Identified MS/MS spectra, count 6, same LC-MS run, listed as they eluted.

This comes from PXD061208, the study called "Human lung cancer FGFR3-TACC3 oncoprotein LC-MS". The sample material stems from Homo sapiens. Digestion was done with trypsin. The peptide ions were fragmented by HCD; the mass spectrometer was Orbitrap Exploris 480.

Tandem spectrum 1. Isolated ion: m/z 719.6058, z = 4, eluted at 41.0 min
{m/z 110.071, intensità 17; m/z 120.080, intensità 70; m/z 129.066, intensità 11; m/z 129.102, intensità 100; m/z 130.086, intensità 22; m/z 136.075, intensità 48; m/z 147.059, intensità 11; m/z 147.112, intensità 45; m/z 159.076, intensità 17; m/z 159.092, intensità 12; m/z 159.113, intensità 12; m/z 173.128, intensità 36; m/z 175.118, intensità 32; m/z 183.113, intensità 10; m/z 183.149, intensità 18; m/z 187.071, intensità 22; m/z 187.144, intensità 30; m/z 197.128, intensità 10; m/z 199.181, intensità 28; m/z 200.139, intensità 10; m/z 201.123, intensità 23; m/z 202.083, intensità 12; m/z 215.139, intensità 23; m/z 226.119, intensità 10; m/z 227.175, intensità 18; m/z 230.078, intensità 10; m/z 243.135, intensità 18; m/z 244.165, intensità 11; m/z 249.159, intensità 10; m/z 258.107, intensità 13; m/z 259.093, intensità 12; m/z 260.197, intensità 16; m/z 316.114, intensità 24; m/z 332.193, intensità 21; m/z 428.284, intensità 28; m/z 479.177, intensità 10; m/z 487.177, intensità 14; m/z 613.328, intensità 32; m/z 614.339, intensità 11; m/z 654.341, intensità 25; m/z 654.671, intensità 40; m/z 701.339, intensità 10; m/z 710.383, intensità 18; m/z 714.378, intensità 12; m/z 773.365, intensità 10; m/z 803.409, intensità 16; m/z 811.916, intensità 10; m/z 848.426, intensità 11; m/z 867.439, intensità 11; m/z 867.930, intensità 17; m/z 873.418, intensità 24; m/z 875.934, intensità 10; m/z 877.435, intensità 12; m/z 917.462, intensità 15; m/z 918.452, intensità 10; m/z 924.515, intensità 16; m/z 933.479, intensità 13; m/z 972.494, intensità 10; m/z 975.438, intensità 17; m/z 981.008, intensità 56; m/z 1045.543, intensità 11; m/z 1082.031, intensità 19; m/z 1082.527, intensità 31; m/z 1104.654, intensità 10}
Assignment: NDQELISDPLQQC[+71.0371]FKKDEILDGQK
Chance of being right: 90%
Also possible: none found
From protein: Activating signal cointegrator 1 (TRIP4, Q15650) | Protein's organism: Homo sapiens
Peaks accounted for: 120.080 [immonium F]; 129.102 [y1-H2O]; 130.086 [y1-NH3]; 147.112 [y1]; 202.083 [a2]; 230.078 [b2]; 332.193 [y3]; 487.177 [b4]; 654.341 [y16(3+)]; 654.671 [y16(3+) iso1]; 803.409 [y13-NH3(2+)]; 811.916 [y13(2+)]; 867.439 [y14-NH3(2+)]; 875.934 [y14(2+)]; 917.462 [y8]; 972.494 [y16-NH3(2+)]; 981.008 [y16(2+)]; 1045.543 [y9]; 1082.031 [y18(2+)]; 1082.527 [y18(2+) iso1]

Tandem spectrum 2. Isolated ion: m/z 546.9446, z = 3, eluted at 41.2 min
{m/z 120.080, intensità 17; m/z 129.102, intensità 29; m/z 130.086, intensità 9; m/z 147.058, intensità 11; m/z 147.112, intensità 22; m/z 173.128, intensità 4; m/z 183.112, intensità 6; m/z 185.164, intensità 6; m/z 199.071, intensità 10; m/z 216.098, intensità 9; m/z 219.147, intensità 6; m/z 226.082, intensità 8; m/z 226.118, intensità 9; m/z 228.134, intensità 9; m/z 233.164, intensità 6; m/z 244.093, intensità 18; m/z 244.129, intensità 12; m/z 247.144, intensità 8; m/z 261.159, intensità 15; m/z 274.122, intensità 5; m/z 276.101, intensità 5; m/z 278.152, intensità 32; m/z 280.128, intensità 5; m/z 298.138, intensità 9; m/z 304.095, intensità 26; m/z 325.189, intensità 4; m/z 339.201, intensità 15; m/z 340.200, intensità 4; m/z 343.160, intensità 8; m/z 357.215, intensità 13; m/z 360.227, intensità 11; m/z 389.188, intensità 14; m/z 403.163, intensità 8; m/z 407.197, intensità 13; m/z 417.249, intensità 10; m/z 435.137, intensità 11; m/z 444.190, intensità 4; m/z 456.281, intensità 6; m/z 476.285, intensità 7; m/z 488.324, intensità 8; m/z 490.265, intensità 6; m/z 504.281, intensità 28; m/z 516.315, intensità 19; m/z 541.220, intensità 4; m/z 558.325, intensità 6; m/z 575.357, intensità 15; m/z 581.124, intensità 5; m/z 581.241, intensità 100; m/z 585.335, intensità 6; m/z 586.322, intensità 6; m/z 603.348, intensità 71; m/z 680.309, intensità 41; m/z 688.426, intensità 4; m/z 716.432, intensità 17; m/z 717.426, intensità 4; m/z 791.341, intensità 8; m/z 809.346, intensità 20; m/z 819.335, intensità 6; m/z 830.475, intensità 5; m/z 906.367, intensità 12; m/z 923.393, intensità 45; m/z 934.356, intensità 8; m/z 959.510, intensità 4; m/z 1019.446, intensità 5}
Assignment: DKLFVINEVC[+71.0371]EMK
Chance of being right: 90%
Also possible: none found
From protein: Ribosome biogenesis protein BRX1 homolog (BRIX1, Q8TDN6) | Protein's organism: Homo sapiens
Peaks accounted for: 120.080 [immonium F]; 129.102 [y1-H2O]; 130.086 [y1-NH3]; 147.112 [y1]; 216.098 [int(NE-CO)]; 219.147 [int(FV-CO)]; 226.082 [int(NE-H2O)]; 226.118 [b2-H2O]; 228.134 [int(IN)]; 233.164 [int(LF-CO)]; 244.093 [int(NE)]; 244.129 [b2]; 247.144 [int(FV)]; 261.159 [int(LF)]; 274.122 [int(VC[+71.0371])]; 276.101 [int(C[+71.0371]E-CO)]; 278.152 [y2]; 304.095 [int(C[+71.0371]E)]; 339.201 [b3-H2O]; 343.160 [int(NEV)]; 357.215 [b3]; 360.227 [int(LFV)]; 389.188 [y3-H2O]; 403.163 [int(EVC[+71.0371])]; 407.197 [y3]; 435.137 [int(C[+71.0371]EM)]; 476.285 [a4]; 488.324 [int(KLFV)]; 504.281 [b4]; 575.357 [a5]; 581.241 [y4]; 585.335 [b5-H2O]; 586.322 [b5-NH3]; 603.348 [b5]; 680.309 [y5]; 716.432 [b6]; 791.341 [y6-H2O]; 809.346 [y6]; 830.475 [b7]; 906.367 [y7-NH3]; 923.393 [y7]; 959.510 [b8]; 1019.446 [y8-NH3]

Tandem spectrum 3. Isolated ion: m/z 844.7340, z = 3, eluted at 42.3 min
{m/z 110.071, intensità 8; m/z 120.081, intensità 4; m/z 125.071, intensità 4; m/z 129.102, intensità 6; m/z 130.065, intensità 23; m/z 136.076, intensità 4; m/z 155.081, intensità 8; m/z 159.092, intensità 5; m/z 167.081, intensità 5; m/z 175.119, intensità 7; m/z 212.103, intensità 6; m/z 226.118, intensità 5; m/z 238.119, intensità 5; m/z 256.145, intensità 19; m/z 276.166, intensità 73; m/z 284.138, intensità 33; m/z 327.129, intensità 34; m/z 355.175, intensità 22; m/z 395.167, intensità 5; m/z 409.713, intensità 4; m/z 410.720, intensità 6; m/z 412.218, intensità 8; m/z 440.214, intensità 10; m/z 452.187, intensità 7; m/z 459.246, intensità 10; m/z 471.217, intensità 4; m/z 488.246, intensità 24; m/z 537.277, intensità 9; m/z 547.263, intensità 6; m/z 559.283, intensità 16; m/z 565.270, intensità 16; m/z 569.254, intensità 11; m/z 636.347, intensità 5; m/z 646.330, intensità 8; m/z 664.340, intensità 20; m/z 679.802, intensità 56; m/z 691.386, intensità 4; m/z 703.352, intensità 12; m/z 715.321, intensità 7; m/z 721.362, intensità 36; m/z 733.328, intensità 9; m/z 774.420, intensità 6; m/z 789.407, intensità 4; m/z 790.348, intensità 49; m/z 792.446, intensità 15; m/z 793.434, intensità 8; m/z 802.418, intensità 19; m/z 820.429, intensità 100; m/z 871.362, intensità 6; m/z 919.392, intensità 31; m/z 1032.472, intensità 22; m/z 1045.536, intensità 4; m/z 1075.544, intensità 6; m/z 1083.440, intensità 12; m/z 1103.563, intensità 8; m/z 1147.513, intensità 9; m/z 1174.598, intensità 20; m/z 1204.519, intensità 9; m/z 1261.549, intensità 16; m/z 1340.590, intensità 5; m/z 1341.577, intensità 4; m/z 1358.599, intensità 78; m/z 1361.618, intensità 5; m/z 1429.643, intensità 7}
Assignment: EGAHGLVGVPWAPGGDLEGC[+71.0371]APDTR
Chance of being right: 90%
Also possible: none found
From protein: E3 ubiquitin-protein ligase RNF149 (RNF149, Q8NC42) | Protein's organism: Homo sapiens
Peaks accounted for: 110.071 [immonium H]; 155.081 [int(PG)]; 159.092 [immonium W]; 175.119 [y1]; 212.103 [int(PGG)]; 226.118 [int(APG)]; 256.145 [int(PW-CO)]; 276.166 [y2]; 284.138 [int(PW)]; 327.129 [int(PGGD)]; 355.175 [int(PWA)]; 395.167 [b4]; 410.720 [b9(2+)]; 440.214 [int(PGGDL)]; 452.187 [b5]; 459.246 [b10(2+)]; 471.217 [y4-NH3]; 488.246 [y4]; 537.277 [a6]; 547.263 [b6-H2O]; 559.283 [y5]; 565.270 [b6]; 569.254 [int(PGGDLE)]; 636.347 [a7]; 646.330 [b7-H2O]; 664.340 [b7]; 679.802 [y13(2+)]; 703.352 [b8-H2O]; 715.321 [y14(2+)]; 721.362 [b8]; 733.328 [y6]; 790.348 [y7]; 802.418 [b9-H2O]; 820.429 [b9]; 919.392 [y8]; 1032.472 [y9]; 1103.563 [b11]; 1147.513 [y10]; 1174.598 [b12]; 1204.519 [y11]; 1261.549 [y12]; 1340.590 [y13-H2O]; 1341.577 [y13-NH3]; 1358.599 [y13]; 1429.643 [y14]

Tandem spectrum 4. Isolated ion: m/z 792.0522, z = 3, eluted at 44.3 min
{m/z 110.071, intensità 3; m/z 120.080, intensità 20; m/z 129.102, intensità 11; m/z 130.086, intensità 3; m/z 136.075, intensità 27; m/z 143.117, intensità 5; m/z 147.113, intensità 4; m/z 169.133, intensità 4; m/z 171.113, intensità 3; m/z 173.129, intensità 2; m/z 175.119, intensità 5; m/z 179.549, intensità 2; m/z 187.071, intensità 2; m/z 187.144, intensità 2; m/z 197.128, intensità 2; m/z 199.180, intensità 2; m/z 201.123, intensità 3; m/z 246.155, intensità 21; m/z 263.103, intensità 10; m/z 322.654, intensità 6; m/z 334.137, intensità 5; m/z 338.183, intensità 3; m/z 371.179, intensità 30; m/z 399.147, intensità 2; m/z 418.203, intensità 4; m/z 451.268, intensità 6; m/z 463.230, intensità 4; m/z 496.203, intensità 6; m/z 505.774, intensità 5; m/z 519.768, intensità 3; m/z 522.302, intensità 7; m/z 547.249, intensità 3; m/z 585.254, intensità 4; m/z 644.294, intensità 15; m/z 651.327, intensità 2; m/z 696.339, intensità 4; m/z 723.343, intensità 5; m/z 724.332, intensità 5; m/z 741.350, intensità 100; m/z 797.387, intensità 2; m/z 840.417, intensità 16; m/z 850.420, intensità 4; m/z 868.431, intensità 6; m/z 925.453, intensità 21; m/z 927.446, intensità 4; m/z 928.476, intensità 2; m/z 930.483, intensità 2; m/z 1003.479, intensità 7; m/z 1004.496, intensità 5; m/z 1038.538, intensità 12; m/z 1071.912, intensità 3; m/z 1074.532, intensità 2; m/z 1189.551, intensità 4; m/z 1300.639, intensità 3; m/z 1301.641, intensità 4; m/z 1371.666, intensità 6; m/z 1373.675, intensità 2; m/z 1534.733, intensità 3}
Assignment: SIHLAC[+71.0371]TAGIFDAYVPPEGDAR
Chance of being right: 90%
Also possible: none found
From protein: Large ribosomal subunit protein mL45 (MRPL45, Q9BRJ2) | Protein's organism: Homo sapiens
Peaks accounted for: 110.071 [immonium H]; 120.080 [immonium F]; 136.075 [immonium Y]; 143.117 [int(GI-CO)]; 169.133 [int(VP-CO)]; 171.113 [int(GI)]; 173.129 [a2]; 175.119 [y1]; 187.071 [int(DA)]; 197.128 [int(VP)]; 201.123 [b2]; 246.155 [y2]; 263.103 [int(FD)]; 322.654 [y6(2+)]; 334.137 [int(FDA)]; 338.183 [b3]; 371.179 [y7(2+)]; 399.147 [int(PEGD)]; 418.203 [y4]; 451.268 [b4]; 463.230 [b9(2+)]; 496.203 [int(PPEGD)]; 519.768 [b10(2+)]; 522.302 [b5]; 547.249 [y5]; 644.294 [y6]; 696.339 [b6]; 723.343 [y7-H2O]; 724.332 [y7-NH3]; 741.350 [y7]; 797.387 [b7]; 840.417 [y8]; 850.420 [b8-H2O]; 868.431 [b8]; 925.453 [b9]; 1003.479 [y9]; 1038.538 [b10]; 1074.532 [y10]; 1189.551 [y11]; 1300.639 [b12]; 1301.641 [b12 iso1]; 1371.666 [b13]; 1534.733 [b14]

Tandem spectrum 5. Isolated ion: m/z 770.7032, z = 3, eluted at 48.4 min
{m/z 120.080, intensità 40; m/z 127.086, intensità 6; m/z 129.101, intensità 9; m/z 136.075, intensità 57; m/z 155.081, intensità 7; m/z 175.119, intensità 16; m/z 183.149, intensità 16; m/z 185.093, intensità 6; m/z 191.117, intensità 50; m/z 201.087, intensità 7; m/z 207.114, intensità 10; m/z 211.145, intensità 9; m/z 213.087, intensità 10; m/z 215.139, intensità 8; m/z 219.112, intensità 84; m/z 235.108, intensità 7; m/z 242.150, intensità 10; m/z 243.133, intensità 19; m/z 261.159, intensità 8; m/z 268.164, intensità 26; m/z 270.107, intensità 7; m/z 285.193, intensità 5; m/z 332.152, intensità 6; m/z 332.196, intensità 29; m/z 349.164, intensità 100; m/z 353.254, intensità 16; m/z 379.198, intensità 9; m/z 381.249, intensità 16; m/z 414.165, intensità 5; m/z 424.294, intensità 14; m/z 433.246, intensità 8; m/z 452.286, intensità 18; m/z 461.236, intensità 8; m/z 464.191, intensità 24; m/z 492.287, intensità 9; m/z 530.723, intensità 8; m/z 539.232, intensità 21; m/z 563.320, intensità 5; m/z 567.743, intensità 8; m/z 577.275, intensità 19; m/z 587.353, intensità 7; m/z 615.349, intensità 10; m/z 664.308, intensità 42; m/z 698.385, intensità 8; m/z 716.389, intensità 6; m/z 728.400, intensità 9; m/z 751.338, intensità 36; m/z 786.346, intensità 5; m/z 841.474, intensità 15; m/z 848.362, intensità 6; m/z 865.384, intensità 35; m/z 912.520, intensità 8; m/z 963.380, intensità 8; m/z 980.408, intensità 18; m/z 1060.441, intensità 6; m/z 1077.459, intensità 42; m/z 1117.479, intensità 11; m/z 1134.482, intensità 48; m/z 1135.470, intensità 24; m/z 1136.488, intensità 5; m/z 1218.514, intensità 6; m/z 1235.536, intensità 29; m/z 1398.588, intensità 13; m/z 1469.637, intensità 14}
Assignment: AFLEPLGLAYTGPDNSSIDC[+71.0371]R
Chance of being right: 90%
Also possible: none found
From protein: Leukocyte receptor cluster member 8 (LENG8, Q96PV6) | Protein's organism: Homo sapiens
Peaks accounted for: 120.080 [immonium F]; 127.086 [int(GP-CO)]; 136.075 [immonium Y]; 155.081 [int(GP)]; 175.119 [y1]; 183.149 [int(PL-CO)]; 185.093 [int(PD-CO)]; 191.117 [a2]; 207.114 [int(AY-CO)]; 211.145 [int(PL)]; 213.087 [int(PD)]; 215.139 [int(LE-CO)]; 219.112 [b2]; 235.108 [int(AY)]; 242.150 [int(GLA)]; 243.133 [int(LE)]; 261.159 [int(FL)]; 268.164 [int(PLG)]; 270.107 [int(GPD)]; 332.196 [b3]; 349.164 [y2]; 381.249 [int(PLGL)]; 433.246 [a4]; 452.286 [int(PLGLA)]; 461.236 [b4]; 464.191 [y3]; 530.723 [y9-NH3(2+)]; 539.232 [y9(2+)]; 567.743 [y10(2+)]; 577.275 [y4]; 615.349 [int(PLGLAY)]; 664.308 [y5]; 728.400 [b7]; 751.338 [y6]; 841.474 [b8]; 848.362 [y7-NH3]; 865.384 [y7]; 912.520 [b9]; 963.380 [y8-NH3]; 980.408 [y8]; 1060.441 [y9-NH3]; 1077.459 [y9]; 1134.482 [y10]; 1218.514 [y11-NH3]; 1235.536 [y11]; 1398.588 [y12]; 1469.637 [y13]

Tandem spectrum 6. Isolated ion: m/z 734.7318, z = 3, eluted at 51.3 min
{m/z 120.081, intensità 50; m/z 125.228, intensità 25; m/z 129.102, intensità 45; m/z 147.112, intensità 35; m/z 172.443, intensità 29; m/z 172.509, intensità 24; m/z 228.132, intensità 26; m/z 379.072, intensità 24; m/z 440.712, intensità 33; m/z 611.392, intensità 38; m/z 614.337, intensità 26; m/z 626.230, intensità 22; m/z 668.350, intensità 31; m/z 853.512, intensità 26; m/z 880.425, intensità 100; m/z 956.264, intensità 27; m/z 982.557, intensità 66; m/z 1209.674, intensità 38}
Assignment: RLVIELEELNLPDSC[+71.0371]FLK
Chance of being right: 90%
Also possible: none found
From protein: Protein CMSS1 (CMSS1, Q9BQ75) | Protein's organism: Homo sapiens
Peaks accounted for: 120.081 [immonium F]; 129.102 [y1-H2O]; 147.112 [y1]; 228.132 [int(LN)]; 440.712 [y7(2+)]; 611.392 [b5]; 668.350 [y5]; 853.512 [b7]; 880.425 [y7]; 982.557 [b8]; 1209.674 [b10]